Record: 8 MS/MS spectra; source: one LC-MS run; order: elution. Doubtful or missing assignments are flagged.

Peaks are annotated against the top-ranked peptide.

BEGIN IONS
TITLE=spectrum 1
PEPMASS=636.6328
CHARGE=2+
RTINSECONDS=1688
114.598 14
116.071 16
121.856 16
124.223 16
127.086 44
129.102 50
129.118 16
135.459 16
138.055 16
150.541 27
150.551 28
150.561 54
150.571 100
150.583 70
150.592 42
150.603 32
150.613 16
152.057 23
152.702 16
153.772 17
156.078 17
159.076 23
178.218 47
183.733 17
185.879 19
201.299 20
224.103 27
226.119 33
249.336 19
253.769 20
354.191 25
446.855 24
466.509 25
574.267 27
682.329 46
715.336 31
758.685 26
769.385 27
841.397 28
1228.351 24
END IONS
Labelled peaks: none made
Candidate peptides: unidentified

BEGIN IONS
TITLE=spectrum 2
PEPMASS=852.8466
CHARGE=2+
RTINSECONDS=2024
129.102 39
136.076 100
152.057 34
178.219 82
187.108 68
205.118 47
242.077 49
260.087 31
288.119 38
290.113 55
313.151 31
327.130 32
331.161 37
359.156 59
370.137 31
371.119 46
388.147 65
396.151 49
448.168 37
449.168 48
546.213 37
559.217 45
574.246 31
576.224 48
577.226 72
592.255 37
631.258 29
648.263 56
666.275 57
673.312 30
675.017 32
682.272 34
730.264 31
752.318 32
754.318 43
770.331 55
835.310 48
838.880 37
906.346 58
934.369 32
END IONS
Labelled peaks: none made
Candidate peptides: no reliable match

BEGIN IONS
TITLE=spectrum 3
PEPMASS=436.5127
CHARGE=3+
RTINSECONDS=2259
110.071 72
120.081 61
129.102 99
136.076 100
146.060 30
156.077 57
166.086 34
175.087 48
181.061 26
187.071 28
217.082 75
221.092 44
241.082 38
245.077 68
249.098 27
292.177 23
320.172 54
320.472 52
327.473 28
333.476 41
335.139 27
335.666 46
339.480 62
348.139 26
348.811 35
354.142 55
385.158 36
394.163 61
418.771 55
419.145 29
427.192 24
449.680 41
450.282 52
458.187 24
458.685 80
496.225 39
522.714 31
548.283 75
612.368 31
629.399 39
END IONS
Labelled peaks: none made
Candidate peptides: unassigned

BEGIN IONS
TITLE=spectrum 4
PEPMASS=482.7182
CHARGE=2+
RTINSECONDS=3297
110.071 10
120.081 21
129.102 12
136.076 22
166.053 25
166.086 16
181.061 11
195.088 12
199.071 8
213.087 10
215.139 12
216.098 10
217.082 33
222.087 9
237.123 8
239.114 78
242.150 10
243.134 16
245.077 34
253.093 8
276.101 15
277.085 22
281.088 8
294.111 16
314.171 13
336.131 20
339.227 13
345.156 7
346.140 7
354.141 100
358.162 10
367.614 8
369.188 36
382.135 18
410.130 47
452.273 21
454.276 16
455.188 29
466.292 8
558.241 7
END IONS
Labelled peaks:
- y1 +M(ox), 166.053
- y2 +Q, 294.111
- b2 +DE, 245.077
- b3 +L, 358.162
- b5 +EA, 558.241
- y2-18, 276.101
- y2-17, 277.085
- a2, 217.082
Candidate peptides:
#1 DELEALQM(ox)	0.90
PTMs: oxidation on M8
Elemental formula: C39H65N9O17S
Intensity explained: 21%
Bond coverage: 5 of 7

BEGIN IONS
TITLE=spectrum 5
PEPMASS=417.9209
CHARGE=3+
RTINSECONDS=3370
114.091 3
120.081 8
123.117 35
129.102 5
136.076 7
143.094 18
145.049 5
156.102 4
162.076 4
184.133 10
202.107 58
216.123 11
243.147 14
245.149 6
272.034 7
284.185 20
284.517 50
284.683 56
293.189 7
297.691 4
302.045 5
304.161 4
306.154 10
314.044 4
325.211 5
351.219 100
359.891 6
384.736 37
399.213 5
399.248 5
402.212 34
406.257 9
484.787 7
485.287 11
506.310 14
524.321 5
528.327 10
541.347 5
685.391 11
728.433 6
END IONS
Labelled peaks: none made
Candidate peptides: none found

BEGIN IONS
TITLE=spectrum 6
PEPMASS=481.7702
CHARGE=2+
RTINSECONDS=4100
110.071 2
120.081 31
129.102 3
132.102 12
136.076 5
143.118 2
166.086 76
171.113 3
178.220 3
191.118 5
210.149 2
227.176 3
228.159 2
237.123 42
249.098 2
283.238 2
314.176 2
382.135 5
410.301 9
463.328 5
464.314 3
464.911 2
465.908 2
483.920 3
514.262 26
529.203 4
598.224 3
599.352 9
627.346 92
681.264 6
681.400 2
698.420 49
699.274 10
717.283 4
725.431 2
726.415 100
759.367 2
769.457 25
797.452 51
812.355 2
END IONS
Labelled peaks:
- y1 +F, 166.086
- y2 +A, 237.123
- b4, 514.262
- b5 +L, 627.346
- b5^2, 314.176
- b6 +V, 726.415
- b7 +A, 797.452
- a5, 599.352
- a6, 698.420
- a7, 769.457
- internal VA-28, 143.118
- internal VA, 171.113
- imm(F), 120.081
Candidate peptides:
#1 REVELVAF	0.90
PTMs: none
Elemental formula: C44H71N11O13
Intensity explained: 83%
Bond coverage: 4 of 7
Taxon: Homo sapiens

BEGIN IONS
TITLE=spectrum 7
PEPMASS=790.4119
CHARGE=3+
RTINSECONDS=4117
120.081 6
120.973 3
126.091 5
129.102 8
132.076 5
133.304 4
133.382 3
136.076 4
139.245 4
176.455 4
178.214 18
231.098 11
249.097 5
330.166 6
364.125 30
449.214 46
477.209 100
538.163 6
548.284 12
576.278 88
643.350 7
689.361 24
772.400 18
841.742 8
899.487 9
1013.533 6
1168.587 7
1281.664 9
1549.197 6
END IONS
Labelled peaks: none made
Candidate peptides: unassigned

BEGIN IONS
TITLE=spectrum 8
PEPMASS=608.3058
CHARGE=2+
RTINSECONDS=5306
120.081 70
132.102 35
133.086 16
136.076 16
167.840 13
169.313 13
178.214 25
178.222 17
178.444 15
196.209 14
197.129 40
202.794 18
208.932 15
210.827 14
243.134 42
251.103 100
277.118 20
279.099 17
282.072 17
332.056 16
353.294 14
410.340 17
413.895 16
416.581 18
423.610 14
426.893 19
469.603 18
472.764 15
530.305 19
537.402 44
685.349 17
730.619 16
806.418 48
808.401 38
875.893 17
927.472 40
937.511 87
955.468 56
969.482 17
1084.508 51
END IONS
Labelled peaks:
- y1 +I, 132.102
- y7, 937.511
- b2 +DY, 279.099
- b6, 808.401
- b7 +F, 955.468
- b8 +E, 1084.508
- y2-18, 243.134
- a2, 251.103
- a7, 927.472
- internal FE, 277.118
- internal PRYL, 530.305
- internal PRYLFE, 806.418
- imm(F), 120.081
- imm(Y), 136.076
Candidate peptides:
#1 DYPRYLFEI	0.80

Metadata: Sample source (organism): Homo sapiens. The study maps HLA class I peptides presented by primary hepatocytes isolated from liver tissue of patients with HBV infection and/or hepatocellular carcinoma, to find HBV-derived and tumour-associated antigen peptides for immunotherapy. Hepatocytes from tumour-free and tumour tissues were isolated without perfusion, HLA-I complexes were immunoprecipitated, and the eluted peptides were identified by LC-MS/MS. Sample conditions: extract: HLA-I bound peptides (immunoprecipitation). These are peptides measured without any protease digest. How were the spectra acquired? On Orbitrap Fusion Lumos, using HCD.